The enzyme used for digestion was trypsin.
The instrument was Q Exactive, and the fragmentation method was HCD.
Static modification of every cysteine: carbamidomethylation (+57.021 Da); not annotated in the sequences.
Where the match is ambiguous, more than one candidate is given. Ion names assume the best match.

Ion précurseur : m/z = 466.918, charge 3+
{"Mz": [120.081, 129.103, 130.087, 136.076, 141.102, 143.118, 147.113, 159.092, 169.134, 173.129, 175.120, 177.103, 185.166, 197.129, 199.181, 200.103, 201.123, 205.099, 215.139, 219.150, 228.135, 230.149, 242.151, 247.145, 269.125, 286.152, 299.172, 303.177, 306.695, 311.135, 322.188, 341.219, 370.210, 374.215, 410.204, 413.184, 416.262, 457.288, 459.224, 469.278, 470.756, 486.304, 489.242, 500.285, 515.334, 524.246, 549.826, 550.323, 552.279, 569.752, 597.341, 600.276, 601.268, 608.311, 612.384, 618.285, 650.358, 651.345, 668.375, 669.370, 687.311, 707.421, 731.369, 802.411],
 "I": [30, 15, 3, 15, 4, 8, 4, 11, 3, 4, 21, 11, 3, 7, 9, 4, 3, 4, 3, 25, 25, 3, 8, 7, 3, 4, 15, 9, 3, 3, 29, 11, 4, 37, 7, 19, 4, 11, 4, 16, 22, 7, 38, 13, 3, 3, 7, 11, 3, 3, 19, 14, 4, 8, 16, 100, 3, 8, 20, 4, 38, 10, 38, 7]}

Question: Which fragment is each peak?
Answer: y1 175.120, y2 303.177, y3 374.215, y4 489.242, y5 618.285, y6 731.369, y7 802.411, b2 228.135, b3 341.219, b4 469.278, b5 597.341, b6 668.375, y2-NH3 286.152, y5-H2O 600.276, b6-H2O 650.358, b6-NH3 651.345, int(QA) 200.103, int(QI) 242.151, int(QIQ) 370.210

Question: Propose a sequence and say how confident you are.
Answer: VQIQQAIEDAQR [almost certain]